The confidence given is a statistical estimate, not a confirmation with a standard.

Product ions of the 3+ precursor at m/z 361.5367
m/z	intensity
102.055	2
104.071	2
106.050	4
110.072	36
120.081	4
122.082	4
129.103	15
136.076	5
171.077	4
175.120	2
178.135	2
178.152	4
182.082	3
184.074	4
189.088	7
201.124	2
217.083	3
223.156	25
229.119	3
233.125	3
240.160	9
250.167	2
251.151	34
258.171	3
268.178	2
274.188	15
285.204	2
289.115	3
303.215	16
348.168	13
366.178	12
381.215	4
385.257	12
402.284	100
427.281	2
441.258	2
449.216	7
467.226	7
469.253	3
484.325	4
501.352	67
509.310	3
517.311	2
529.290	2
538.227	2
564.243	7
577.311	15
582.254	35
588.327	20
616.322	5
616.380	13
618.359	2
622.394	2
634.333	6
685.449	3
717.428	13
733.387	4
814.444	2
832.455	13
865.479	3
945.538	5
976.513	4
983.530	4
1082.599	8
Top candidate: HLDTDVKRV
Match probability: 0.99
Mods: none | Elemental formula: C46H79N15O15 | Error: +0.2 ppm | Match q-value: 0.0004 | Protein: Chaperone Ric-8A (RIC8A, Q9NPQ8)
Annotated peaks: 110.072 immonium H | 189.088 internal DT-CO | 201.124 internal LD-CO | 217.083 internal DT | 223.156 a2 | 229.119 internal LD | 251.151 b2 | 274.188 y2 | 285.204 internal KR | 348.168 b3-H2O | 366.178 b3 | 385.257 y3-NH3 | 402.284 y3 | 449.216 b4-H2O | 467.226 b4 | 484.325 y4-NH3 | 501.352 y4 | 564.243 b5-H2O | 582.254 b5 | 616.380 y5 | 717.428 y6 | 814.444 y7-H2O | 832.455 y7 | 945.538 y8 | 1082.599 p

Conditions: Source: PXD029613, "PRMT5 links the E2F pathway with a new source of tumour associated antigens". The sample derives from Homo sapiens. Protease digestion: not performed. Tandem mass spectra were obtained on Orbitrap Fusion Lumos.